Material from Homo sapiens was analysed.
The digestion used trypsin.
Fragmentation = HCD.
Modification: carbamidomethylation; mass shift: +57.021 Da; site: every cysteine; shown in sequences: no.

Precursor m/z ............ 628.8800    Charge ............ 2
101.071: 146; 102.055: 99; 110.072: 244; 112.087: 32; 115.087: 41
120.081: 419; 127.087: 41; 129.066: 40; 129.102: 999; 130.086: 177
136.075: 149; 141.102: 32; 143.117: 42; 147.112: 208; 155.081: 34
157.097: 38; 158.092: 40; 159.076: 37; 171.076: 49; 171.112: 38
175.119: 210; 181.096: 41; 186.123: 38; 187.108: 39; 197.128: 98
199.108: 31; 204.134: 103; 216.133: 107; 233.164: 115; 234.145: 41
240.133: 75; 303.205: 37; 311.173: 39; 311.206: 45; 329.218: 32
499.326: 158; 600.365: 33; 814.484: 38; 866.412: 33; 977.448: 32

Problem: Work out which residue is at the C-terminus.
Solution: That is lysine (K).

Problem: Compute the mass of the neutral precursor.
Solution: The neutral mass is 1255.745 Da, from (m/z − 1.00728) × 2.

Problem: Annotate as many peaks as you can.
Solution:
mz,ion
129.10,y1-H2O
130.09,y1-NH3
147.11,y1
186.12,y2-H2O
187.11,y2-NH3
199.11,b2-NH3
204.13,y2
216.13,b2
303.21,y3
311.21,b3-H2O
329.22,b3
499.33,y5
600.37,y6

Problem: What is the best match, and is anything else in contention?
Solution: SKLNTITPVVGK
Estimated probability: 0.99

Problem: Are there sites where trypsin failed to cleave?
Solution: 1 skipped, after K2.

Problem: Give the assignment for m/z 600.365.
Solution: The peak at m/z 600.365 is assigned to y6, which represents the last 6 residues (TPVVGK), charge 1+.

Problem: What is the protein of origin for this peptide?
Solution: Chromodomain-helicase-DNA-binding protein 8 (CHD8, Q9HCK8), residues 531 to 542.